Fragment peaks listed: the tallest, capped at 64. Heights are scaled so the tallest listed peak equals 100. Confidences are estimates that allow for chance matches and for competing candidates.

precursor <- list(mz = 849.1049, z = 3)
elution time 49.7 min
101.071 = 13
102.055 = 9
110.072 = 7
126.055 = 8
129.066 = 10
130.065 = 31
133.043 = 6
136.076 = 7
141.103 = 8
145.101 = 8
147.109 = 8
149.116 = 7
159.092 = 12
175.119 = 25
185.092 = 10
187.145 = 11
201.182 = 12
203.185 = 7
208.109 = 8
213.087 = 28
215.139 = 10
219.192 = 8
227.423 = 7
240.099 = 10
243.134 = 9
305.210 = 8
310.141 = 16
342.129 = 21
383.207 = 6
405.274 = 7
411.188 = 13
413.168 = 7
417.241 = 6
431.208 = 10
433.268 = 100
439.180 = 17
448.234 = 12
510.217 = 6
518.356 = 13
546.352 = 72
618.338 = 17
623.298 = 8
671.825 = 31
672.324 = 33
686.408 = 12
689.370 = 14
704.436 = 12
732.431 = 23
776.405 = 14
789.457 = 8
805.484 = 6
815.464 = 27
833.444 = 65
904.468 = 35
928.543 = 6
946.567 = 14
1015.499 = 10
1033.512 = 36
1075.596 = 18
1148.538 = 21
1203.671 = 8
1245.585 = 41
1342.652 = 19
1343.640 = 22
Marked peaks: 175.119 y(1), 448.234 y(3), 618.338 y(5), 689.370 y(6), 776.405 y(7), 833.444 y(8), 904.468 y(9), 1033.512 y(10), 1148.538 y(11), 1245.585 y(12), 623.298 y(12)++, 1342.652 y(13), 671.825 y(13)++, 433.268 b(1), 546.352 b(2), 732.431 b(3), 946.567 b(5), 1075.596 b(6), 1203.671 b(7), 431.208 y(3)-NH3, 1015.499 y(10)-H2O, 815.464 b(4)-H2O, 928.543 b(5)-H2O, 405.274 a(1), 518.356 a(2), 704.436 a(3), 129.066 AG internal, 185.092 PD-CO internal, 187.145 TL-CO internal, 213.087 PD internal, 215.139 TL internal, 243.134 LE internal, 310.141 PPD internal, 342.129 PDE internal, 413.168 PDEA internal, 439.180 PPDE internal, 510.217 PPDEA internal, 101.071 imm. Q, 102.055 imm. E, 133.043 imm. C(cam), 159.092 imm. W, 305.210 tag ion, 672.324 y(13)++ 13C
Top candidate: [+304.2054]-QIWTLEQPPDEAGSAAVC[+57.0215]LR
P(correct): 0.99
Modifications: an iTRAQ 8-plex tag on the N-terminus and carbamidomethylation on C18; Chemical formula: C104[13C]7H177N30[15N]O35S; Calculated monoisotopic mass: 2544.2949 Da; Error: -0.8 ppm; Cleavages seen: 16 of 19; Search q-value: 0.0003; Order taken from the database: T4-L5, A16-V17, C18-L19

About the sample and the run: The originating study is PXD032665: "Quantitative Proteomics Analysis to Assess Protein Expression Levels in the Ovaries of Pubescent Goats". Sample source (organism): Capra hircus. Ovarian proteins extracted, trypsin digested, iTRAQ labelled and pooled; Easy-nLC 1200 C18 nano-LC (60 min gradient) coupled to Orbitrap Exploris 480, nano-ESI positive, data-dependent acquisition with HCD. Experimental condition: strain: Anhui white goat; material: ovary; itraq mix: prepubertal and pubertal ovaries. Protease used: trypsin.